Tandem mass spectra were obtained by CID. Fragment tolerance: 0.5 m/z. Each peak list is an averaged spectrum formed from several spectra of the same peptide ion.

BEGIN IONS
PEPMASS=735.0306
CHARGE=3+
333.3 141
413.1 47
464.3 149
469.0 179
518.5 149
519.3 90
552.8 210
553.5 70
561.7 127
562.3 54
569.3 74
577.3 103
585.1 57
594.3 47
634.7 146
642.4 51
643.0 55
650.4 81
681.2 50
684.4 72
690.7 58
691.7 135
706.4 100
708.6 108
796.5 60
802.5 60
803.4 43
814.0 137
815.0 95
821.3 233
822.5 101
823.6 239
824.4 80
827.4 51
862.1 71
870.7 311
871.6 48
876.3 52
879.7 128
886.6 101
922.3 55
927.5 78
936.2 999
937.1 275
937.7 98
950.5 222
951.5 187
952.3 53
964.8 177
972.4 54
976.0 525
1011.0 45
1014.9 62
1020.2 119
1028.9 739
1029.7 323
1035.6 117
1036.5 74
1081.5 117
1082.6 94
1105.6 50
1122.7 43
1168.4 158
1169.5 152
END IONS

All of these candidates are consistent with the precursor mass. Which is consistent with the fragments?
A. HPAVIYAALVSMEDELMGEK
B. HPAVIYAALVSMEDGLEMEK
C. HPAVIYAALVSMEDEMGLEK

A.

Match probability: 99%
Annotation: {"y3": 333.3, "y4": 464.3, "b9++": 469.0, "b10++ or b5": 518.5, "b11++": 561.7, "y5": 577.3, "y10++": 585.1, "y11++": 634.7, "y6": 706.4, "b15++": 814.0, "y7": 821.3, "b8": 823.6, "b8 M+1": 824.4, "b16++": 870.7, "b17++": 936.2, "y8": 950.5, "b18++": 964.8, "y18-H2O++": 976.0, "b19-H2O++": 1020.2, "b19++": 1028.9, "b10": 1035.6, "b10 M+1": 1036.5, "y9": 1081.5, "y9 M+1": 1082.6, "b11": 1122.7, "y10": 1168.4}